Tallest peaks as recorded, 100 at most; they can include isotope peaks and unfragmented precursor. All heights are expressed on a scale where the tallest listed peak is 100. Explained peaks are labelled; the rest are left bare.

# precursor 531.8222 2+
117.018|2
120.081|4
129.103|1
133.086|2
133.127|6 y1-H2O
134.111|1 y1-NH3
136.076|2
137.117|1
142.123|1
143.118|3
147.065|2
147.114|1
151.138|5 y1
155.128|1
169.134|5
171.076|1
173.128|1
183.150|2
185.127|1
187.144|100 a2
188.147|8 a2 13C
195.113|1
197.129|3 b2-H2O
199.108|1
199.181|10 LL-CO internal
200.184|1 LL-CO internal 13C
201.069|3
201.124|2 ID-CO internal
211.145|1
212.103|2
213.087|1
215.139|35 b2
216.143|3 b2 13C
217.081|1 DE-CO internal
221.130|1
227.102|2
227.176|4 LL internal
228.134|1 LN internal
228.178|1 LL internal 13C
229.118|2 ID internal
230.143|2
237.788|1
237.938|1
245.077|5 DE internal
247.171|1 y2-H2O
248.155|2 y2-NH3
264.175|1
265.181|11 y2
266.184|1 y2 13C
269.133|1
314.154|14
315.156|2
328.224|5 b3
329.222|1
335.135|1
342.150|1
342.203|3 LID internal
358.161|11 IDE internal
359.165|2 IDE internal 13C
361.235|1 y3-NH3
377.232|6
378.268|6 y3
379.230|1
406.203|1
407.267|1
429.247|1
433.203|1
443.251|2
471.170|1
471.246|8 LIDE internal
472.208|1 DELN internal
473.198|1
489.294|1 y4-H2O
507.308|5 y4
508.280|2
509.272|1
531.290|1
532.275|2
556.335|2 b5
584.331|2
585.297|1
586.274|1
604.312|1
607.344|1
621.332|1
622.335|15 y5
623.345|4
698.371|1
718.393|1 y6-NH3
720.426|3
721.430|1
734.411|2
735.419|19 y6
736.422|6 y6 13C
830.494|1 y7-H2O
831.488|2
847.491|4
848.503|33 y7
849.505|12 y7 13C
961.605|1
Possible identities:
* TLLIDELNK[+4.0251]: almost certain
Theoretical neutral mass: 1061.6270 Da | Error: +2.6 ppm | Intensity explained: 75% | Backbone bonds with an ion: 7 of 8 | From protein: Anillin (ANLN, Q9NQW6) | Taxon: Homo sapiens | Precursor neutral mass: 1061.630 Da

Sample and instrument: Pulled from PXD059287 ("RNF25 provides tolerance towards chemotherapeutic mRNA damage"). The specimen is from Homo sapiens. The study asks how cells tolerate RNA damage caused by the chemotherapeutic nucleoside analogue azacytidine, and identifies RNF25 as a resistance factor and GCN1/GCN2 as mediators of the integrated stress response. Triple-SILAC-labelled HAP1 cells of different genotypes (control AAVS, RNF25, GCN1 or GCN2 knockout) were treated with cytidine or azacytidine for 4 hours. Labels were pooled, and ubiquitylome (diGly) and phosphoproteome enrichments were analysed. Recorded for this sample: strain: HAP1; material: cells; dose: 5 µM; time: 4 hours; extract: diGly (ubiquitin remnant) peptide enrichment. Enzyme used for proteolysis: trypsin. Precursors were fragmented using HCD; instrument: Q Exactive Plus.